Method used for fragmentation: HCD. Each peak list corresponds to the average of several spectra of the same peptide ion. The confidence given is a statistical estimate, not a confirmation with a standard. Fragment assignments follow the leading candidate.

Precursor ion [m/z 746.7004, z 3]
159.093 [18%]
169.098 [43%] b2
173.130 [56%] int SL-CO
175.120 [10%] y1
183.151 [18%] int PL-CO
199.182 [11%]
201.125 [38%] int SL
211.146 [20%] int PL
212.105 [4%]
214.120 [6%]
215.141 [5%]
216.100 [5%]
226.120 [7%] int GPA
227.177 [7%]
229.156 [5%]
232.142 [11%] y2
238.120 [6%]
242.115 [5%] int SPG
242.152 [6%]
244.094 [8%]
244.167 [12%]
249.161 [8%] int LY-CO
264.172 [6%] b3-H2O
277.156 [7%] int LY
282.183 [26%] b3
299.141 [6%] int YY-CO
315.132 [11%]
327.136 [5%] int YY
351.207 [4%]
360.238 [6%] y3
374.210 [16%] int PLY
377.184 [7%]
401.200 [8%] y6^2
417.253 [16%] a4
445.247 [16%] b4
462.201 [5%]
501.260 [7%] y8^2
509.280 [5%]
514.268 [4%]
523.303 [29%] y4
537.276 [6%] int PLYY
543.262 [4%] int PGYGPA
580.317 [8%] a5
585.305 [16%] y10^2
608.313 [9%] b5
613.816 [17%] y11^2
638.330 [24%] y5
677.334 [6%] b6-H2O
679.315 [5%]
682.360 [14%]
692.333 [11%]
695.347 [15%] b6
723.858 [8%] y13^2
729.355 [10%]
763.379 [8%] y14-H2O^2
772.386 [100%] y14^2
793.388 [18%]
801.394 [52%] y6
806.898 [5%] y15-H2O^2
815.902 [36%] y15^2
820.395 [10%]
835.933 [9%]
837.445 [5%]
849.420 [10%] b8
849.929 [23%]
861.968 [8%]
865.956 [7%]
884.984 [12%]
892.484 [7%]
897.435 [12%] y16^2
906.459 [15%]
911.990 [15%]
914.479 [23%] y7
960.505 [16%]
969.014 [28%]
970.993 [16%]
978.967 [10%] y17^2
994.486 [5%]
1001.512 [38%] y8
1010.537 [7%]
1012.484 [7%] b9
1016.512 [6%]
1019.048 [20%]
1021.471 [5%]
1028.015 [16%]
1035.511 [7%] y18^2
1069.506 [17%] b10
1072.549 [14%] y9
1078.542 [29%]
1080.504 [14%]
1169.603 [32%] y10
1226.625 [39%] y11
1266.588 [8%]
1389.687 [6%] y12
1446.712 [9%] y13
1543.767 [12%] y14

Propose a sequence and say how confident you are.
1. APLYYSPGYGPASLYDYKGR (prob. 0.99)

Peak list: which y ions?
y1, y2, y3, y4, y5, y6, y7, y8, y9, y10, y11, y12, y13, y14, y15, y16, y17 and y18.

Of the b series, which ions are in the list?
b2, b3, b4, b5, b6, b8, b9 and b10.